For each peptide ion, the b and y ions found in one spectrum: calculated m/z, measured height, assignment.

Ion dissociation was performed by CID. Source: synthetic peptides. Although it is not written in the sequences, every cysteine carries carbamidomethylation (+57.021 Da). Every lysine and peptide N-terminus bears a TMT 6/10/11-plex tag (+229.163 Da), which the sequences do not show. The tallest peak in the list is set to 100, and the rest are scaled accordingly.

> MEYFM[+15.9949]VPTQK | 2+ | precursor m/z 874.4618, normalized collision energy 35
376.2757 12 <y1>
490.2533 25 <b2>
504.3343 6 <y2>
653.3166 19 <b3>
702.4348 100 <y4>
800.3850 25 <b4>
801.5032 19 <y5>
947.4204 25 <b5>
948.5386 12 <y6>
1046.4889 50 <b6>
1095.6069 12 <y7>
1258.6703 19 <y8>
1372.6478 6 <b9>
1387.7129 6 <y9>

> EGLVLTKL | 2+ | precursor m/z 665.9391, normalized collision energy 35
359.2128 24 <b1>
416.2343 20 <b2>
489.3598 21 <y2>
529.3184 54 <b3>
590.4075 42 <y3>
600.3918 100 <b7^2>
628.3867 54 <b4>
703.4915 53 <y4>
741.4708 30 <b5>
802.5599 44 <y5>
842.5185 14 <b6>
915.6440 8 <y6>
972.6655 35 <y7>

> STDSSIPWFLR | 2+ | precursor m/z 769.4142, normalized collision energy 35
288.2030 2 <y2>
317.2022 6 <b1>
359.7054 1 <y5^2>
418.2499 8 <b2>
435.2714 4 <y3>
533.2769 80 <b3>
620.3089 7 <b4>
621.3508 4 <y4>
707.3409 30 <b5>
718.4035 37 <y5>
820.4250 50 <b6>
831.4875 6 <y6>
917.4777 2 <b7>
918.5196 9 <y7>
1005.5516 100 <y8>
1103.5570 11 <b8>
1120.5786 7 <y9>
1221.6262 11 <y10>
1250.6255 6 <b9>
1363.7096 10 <b10>

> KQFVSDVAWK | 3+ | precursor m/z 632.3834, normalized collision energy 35
294.2177 1 <b1^2>
358.2470 4 <b2^2>
376.2757 16 <y1>
431.7812 12 <b3^2>
467.7634 9 <y6^2>
481.3154 13 <b4^2>
524.8314 7 <b5^2>
562.3550 18 <y2>
582.3448 100 <b6^2>
587.4281 2 <b1>
590.8318 2 <y8^2>
667.3976 29 <b8^2>
732.4606 17 <y4>
760.4373 3 <b9^2>
847.4875 4 <y5>
862.5551 2 <b3>
934.5195 8 <y6>
961.6235 1 <b4>
1033.5880 2 <y7>
1163.6825 2 <b6>
1180.6564 1 <y8>

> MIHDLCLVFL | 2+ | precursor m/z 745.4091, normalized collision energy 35
279.1703 1 <y2>
420.2360 4 <b5^2>
491.3228 1 <y4>
500.2513 25 <b6^2>
556.7933 67 <b7^2>
606.3275 100 <b8^2>
611.3537 1 <b3>
651.3535 1 <y5>
679.8618 48 <b9^2>
726.3806 2 <b4>
839.4647 5 <b5>
999.4953 2 <b6>
1112.5793 3 <b7>
1211.6478 4 <b8>

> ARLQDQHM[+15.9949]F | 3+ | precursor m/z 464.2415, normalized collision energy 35
166.0863 3 <y1>
313.1216 16 <y2>
407.2426 97 <b5^2>
450.1806 5 <y3>
457.3084 3 <b2>
471.2719 11 <b6^2>
539.8014 100 <b7^2>
578.2391 8 <y4>
613.3191 8 <b8^2>